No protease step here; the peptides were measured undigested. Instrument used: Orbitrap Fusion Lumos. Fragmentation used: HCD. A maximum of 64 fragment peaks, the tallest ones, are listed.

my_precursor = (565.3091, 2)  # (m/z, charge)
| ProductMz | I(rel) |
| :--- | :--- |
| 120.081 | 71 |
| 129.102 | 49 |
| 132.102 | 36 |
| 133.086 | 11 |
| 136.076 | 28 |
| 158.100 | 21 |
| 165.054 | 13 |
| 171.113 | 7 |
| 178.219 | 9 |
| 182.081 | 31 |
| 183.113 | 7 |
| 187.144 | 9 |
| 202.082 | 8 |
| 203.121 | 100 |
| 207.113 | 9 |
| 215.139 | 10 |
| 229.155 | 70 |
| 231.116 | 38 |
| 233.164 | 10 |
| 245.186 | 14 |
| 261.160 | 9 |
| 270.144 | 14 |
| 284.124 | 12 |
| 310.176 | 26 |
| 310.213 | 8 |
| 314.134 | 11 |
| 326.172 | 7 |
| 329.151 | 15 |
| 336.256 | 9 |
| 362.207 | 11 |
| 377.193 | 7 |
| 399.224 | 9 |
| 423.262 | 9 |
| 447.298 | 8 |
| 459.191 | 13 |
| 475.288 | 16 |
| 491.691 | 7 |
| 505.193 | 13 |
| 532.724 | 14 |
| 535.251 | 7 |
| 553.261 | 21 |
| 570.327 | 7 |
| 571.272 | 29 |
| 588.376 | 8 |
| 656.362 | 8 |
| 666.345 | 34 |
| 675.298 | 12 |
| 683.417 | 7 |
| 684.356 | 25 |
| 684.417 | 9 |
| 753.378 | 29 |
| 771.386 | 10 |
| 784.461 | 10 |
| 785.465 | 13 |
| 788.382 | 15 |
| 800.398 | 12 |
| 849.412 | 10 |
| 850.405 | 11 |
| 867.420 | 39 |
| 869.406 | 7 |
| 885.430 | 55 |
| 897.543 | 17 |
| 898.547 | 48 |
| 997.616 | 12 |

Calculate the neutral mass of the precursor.
The calculation (m/z − 1.00728) × 2 returns 1128.604 Da.

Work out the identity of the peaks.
{"y1": 132.102, "a2": 171.113, "y2": 245.186, "b3": 314.134, "int(PDI)": 326.172, "b6-H2O": 553.261, "b6": 571.272, "a7": 656.362, "b7-H2O": 666.345, "b7": 684.356, "b8-H2O": 753.378, "b8": 771.386, "b9-H2O": 867.420, "b9": 885.430}

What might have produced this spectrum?
TPDIGSISNLL (0.99)
Looks chimeric with: MVLTIFIKY [z=2] - y1 182.081, b2 231.116, y2 310.176, y3 423.262, y4 570.327, y5 683.417, y6 784.461, y7 897.543